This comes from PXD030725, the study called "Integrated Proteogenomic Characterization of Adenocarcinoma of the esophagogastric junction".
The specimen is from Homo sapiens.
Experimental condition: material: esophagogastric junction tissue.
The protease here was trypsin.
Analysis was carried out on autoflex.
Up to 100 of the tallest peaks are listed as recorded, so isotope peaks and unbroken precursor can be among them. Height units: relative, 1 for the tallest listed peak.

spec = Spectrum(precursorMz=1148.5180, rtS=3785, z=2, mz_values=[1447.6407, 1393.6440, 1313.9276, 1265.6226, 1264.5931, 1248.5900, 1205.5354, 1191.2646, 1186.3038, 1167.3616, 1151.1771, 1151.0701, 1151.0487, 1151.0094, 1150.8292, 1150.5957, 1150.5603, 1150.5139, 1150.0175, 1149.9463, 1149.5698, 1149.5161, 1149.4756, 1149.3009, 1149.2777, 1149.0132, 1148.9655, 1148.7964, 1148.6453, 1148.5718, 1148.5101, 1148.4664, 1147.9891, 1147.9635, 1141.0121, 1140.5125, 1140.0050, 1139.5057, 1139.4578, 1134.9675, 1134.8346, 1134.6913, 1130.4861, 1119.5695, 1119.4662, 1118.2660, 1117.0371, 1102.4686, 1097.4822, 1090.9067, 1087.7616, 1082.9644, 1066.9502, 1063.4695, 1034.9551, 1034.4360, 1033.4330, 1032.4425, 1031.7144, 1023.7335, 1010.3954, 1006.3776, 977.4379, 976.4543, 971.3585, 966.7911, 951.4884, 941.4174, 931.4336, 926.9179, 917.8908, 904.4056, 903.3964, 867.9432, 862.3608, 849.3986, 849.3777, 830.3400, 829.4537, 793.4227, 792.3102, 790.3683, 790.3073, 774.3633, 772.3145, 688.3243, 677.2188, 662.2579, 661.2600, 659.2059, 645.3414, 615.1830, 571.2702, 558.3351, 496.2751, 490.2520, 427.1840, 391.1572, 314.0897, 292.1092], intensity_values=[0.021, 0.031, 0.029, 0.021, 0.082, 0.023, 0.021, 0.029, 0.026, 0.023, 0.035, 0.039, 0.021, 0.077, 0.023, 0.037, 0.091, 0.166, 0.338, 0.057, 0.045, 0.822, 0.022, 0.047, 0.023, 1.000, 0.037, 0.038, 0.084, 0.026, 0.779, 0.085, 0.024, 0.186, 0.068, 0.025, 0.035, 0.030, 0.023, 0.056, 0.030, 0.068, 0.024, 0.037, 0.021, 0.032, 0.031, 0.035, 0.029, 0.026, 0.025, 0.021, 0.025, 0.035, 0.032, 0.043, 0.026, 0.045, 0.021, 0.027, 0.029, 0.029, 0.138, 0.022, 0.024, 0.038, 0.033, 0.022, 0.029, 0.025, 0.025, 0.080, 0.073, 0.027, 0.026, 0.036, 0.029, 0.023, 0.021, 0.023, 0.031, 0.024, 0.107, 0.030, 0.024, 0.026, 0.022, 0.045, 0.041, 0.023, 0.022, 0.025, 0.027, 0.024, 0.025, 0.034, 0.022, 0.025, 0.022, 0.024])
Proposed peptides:
* LDSEESELESSIQEEEDSLK, very strong, 99%
Mods: none; Monoisotopic mass: 2295.0125 Da; Error: +3.9 ppm; Explained intensity: 26%; Cleavages seen: 8 of 19; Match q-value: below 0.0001; Protein match: Protein sel-1 homolog 1 (SEL1L, Q9UBV2); Taxon: Homo sapiens; Measured neutral mass: 2295.021 Da; Residues the ladder does not order: L1-D2, S3-S6, S11-I12, E14-K20
Peak identities: {"427.1840": "b4-H2O+", "661.2600": "b6+", "688.3243": "y12-H2O++", "772.3145": "b7-H2O+", "790.3073": "b7+", "849.3777": "y7+", "903.3964": "b8+", "904.4056": "b8+ M+1", "917.8908": "y16-NH3++", "977.4379": "y8+", "1032.4425": "b9+", "1034.4360": "y18++", "1082.9644": "y19-H2O++", "1119.4662": "b10+", "1139.5057": "parent-H2O++", "1140.0050": "parent-H2O++ M+1", "1140.5125": "parent-H2O++ M+2", "1148.5101": "parent++", "1264.5931": "y11+", "1393.6440": "y12+", "1447.6407": "b13+"}